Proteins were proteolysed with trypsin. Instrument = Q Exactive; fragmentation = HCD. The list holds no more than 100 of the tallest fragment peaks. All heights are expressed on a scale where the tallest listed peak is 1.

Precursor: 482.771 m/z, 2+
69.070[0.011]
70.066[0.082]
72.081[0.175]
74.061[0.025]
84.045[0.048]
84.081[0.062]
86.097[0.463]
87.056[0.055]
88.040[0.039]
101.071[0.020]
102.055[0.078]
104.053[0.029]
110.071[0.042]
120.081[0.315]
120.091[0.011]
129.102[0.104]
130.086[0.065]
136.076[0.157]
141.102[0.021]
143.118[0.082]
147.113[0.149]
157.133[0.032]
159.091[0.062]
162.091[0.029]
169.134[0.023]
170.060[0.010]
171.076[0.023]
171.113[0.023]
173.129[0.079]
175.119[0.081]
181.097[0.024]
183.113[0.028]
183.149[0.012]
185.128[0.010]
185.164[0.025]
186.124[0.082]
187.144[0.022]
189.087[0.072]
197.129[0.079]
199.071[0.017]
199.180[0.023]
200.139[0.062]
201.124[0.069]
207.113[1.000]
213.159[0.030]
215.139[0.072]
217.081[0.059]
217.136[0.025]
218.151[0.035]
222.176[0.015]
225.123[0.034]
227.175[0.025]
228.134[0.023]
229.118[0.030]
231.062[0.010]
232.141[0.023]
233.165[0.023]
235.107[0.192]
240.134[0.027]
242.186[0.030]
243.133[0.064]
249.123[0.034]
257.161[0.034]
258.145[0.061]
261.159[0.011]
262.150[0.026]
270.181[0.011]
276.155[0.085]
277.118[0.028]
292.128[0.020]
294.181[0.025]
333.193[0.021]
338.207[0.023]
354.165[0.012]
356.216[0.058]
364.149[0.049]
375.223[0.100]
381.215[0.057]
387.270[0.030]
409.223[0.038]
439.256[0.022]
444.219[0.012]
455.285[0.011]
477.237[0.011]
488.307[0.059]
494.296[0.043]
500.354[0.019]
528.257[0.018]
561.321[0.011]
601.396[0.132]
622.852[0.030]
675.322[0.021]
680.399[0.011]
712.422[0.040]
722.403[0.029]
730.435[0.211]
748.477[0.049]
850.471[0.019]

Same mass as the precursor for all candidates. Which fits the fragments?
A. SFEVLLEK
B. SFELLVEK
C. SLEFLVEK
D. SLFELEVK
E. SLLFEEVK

B fits best.

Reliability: secure, 99%
Ions assigned: 72.081 = immonium V, 84.045 = immonium E-H2O, 84.081 = immonium K-NH3, 86.097 = immonium L/I, 102.055 = immonium E, 120.081 = immonium F, 129.102 = y1-H2O+, 130.086 = y1-NH3+, 147.113 = y1+, 185.164 = int(LV-CO), 199.180 = int(LL-CO), 201.124 = int(VE-CO), 207.113 = a2+, 213.159 = int(LV), 215.139 = int(EL-CO), 225.123 = int(EL-H2O), 227.175 = int(LL), 229.118 = int(VE), 235.107 = b2+, 243.133 = int(EL), 249.123 = int(FE-CO), 258.145 = y2-H2O+, 276.155 = y2+, 277.118 = int(FE), 338.207 = int(ELL-H2O), 356.216 = int(ELL), 364.149 = b3+, 375.223 = y3+, 439.256 = y7++, 455.285 = int(ELLV), 477.237 = b4+, 488.307 = y4+, 601.396 = y5+, 712.422 = y6-H2O+, 730.435 = y6+